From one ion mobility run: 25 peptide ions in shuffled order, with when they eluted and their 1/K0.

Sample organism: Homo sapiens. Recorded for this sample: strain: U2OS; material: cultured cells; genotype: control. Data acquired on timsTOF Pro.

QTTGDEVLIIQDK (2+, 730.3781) RT 17.2 min; 1/K0 = 1.004
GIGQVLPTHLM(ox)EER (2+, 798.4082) RT 17.8 min; 1/K0 = 1.081
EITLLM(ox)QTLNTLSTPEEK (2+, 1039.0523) RT 29.6 min; 1/K0 = 1.231
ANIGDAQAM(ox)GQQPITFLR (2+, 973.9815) RT 21.6 min; 1/K0 = 1.166
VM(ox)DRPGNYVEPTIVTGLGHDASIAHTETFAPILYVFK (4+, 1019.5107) RT 33.7 min; 1/K0 = 1.172
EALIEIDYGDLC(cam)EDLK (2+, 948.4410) RT 28.6 min; 1/K0 = 1.154
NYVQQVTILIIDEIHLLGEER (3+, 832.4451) RT 46.9 min; 1/K0 = 1.077
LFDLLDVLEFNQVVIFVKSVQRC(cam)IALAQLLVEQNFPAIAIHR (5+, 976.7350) RT 47.1 min; 1/K0 = 1.034
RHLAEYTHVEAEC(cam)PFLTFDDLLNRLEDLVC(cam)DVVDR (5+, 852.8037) RT 46.9 min; 1/K0 = 0.981
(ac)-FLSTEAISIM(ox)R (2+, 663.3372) RT 1.8 min; 1/K0 = 0.925
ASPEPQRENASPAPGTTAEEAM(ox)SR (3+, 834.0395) RT 8.5 min; 1/K0 = 0.956
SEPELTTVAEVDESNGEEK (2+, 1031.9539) RT 17.0 min; 1/K0 = 1.167
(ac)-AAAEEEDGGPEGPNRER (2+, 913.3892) RT 7.9 min; 1/K0 = 1.117
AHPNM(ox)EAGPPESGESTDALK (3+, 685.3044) RT 8.9 min; 1/K0 = 0.888
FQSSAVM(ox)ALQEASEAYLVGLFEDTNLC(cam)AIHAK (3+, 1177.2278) RT 42.9 min; 1/K0 = 1.255
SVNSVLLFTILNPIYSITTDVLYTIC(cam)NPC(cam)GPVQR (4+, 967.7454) RT 47.2 min; 1/K0 = 1.138
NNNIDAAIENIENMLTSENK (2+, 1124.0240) RT 37.4 min; 1/K0 = 1.224
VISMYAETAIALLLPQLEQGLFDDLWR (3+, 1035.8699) RT 47.1 min; 1/K0 = 1.099
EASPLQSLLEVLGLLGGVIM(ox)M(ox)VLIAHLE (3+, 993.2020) RT 47.9 min; 1/K0 = 1.194
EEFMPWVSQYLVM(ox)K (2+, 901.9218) RT 32.0 min; 1/K0 = 1.119
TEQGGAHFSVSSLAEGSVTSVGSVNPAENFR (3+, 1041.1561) RT 25.3 min; 1/K0 = 1.049
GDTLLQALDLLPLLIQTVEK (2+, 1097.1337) RT 47.1 min; 1/K0 = 1.254
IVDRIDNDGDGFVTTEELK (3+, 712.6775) RT 19.3 min; 1/K0 = 0.894
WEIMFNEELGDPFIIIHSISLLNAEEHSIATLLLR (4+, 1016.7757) RT 46.9 min; 1/K0 = 1.190
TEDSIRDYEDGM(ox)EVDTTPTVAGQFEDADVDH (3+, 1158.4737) RT 21.2 min; 1/K0 = 1.073